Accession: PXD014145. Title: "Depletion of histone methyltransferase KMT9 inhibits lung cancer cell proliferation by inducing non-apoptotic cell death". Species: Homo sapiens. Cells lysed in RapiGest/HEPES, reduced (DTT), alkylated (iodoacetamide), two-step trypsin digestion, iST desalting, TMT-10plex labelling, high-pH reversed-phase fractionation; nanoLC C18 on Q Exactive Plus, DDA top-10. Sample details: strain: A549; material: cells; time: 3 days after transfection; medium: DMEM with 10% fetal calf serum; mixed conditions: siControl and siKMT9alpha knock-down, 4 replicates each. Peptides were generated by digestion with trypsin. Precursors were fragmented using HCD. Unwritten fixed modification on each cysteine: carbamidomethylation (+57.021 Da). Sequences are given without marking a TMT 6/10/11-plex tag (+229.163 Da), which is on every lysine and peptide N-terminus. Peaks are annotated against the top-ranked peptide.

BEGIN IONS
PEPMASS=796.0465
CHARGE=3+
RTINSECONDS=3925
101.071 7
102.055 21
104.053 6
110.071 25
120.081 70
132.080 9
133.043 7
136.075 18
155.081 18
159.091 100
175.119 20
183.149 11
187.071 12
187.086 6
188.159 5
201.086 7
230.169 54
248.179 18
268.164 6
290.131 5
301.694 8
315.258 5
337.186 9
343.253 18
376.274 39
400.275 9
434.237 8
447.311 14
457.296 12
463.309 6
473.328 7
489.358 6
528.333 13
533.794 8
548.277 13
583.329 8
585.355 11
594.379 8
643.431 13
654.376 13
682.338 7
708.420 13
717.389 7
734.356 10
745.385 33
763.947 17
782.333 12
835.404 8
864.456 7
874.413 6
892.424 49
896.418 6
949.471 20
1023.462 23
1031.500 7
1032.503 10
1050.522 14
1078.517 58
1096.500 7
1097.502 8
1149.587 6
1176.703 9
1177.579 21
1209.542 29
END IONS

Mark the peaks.
101.071: imm. Q, 102.055: imm. E, 104.053: imm. M, 120.081: imm. F, 133.043: imm. C(cam), 159.091: imm. W, 175.119: y1, 187.071: GE internal, 230.169: whole tag, 315.258: a1, 343.253: b1, 400.275: b2, 434.237: y4, 528.333: b3, 548.277: y5, 585.355: b4, 717.389: a5, 734.356: y6, 745.385: b5, 835.404: y7, 874.413: y8-H2O, 892.424: y8, 949.471: b7, 1023.462: y9, 1050.522: a8, 1078.517: b8, 1149.587: a9, 1177.579: b9, 1209.542: y10

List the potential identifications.
LGQGCFGEVWMGTWNGTTR (99%)

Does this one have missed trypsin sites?
No missed cleavages.

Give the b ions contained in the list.
b1, b2, b3, b4, b5, b7, b8 and b9.

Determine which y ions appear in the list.
y1, y4, y5, y6, y7, y8, y9 and y10.